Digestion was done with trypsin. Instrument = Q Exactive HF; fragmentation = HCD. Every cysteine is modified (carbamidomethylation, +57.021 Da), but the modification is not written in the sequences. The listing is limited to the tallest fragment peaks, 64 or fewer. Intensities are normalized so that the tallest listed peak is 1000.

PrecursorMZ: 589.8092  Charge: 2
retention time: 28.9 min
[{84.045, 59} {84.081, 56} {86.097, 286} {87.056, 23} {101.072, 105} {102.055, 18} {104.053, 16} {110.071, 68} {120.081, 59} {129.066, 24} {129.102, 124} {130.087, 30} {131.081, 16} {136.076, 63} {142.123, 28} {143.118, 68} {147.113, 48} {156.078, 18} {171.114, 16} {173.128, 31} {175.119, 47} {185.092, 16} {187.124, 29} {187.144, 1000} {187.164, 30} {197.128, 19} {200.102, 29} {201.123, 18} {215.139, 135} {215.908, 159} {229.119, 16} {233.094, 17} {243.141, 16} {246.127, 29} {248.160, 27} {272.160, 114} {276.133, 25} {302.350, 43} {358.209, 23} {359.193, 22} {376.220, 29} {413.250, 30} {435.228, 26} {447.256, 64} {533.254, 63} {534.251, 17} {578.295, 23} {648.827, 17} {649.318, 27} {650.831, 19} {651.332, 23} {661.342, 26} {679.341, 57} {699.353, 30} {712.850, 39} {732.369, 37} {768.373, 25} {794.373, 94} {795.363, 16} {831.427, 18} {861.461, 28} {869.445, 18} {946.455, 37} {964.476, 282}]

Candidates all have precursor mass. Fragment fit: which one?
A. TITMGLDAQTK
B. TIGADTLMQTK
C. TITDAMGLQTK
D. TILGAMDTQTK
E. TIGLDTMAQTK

E, sequence TIGLDTMAQTK. Count of matched b and y ions: 7 for A, 6 for B, 5 for C, 6 for D and 10 for E.

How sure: secure, 99%
Peak identities: imm. Q-NH3 84.045 | imm. K-NH3 84.081 | imm. L/I 86.097 | imm. Q 101.072 | imm. M 104.053 | y(1)-H2O 129.102 | y(1)-NH3 130.087 | int IG-CO 143.118 | y(1) 147.113 | int IG 171.114 | a(2) 187.144 | b(2)-H2O 197.128 | int AQ 200.102 | int LD-CO 201.123 | b(2) 215.139 | int LD 229.119 | int TM 233.094 | y(2) 248.160 | b(3) 272.160 | y(3)-H2O 358.209 | y(3)-NH3 359.193 | y(3) 376.220 | y(4) 447.256 | y(5) 578.295 | y(6) 679.341 | y(7) 794.373 | y(9) 964.476